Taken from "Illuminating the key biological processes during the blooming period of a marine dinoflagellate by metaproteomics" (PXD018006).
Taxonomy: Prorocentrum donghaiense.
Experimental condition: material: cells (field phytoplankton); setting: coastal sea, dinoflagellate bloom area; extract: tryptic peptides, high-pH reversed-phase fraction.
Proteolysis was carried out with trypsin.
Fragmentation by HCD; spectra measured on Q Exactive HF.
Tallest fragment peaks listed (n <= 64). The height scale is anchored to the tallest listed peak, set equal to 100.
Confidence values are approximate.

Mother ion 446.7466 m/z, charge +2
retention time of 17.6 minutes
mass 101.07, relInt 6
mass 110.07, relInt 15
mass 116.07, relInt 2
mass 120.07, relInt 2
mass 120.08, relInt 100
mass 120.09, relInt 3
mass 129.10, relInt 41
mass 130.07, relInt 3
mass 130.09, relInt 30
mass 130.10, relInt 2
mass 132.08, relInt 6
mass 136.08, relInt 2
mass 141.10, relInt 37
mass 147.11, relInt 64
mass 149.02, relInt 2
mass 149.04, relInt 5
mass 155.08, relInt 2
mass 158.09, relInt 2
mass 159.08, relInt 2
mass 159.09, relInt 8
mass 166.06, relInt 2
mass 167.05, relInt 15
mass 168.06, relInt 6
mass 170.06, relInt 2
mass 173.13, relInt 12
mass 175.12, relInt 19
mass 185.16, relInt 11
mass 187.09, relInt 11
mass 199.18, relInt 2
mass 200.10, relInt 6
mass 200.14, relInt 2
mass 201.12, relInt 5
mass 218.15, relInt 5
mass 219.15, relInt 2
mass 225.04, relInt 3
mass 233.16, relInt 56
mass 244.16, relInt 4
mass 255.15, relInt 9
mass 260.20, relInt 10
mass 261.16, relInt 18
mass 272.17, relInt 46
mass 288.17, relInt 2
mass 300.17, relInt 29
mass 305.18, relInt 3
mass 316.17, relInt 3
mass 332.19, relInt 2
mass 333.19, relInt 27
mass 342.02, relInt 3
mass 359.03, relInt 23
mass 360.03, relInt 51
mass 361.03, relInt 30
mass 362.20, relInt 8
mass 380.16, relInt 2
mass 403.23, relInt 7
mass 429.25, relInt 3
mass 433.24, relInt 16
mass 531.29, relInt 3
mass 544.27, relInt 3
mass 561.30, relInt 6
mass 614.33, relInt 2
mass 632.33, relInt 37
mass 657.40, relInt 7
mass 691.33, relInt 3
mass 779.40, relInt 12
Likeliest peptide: ITFAGAANK
Estimated probability: 60%
Close rivals: IFTAGAANK 35%
These differ by one swap of neighbours.
Annotated peaks for the leading candidate: imm. F 120.08, y_1 147.11, y_1-H2O 129.10, b_7 632.33, y_1-NH3 130.09, y_2 261.16, b_4 433.24, y_8 779.40, b_3 362.20, y_4 403.23, b_6 561.30, internal AGA 200.10, y_6 531.29, y_3 332.19, b_7-H2O 614.33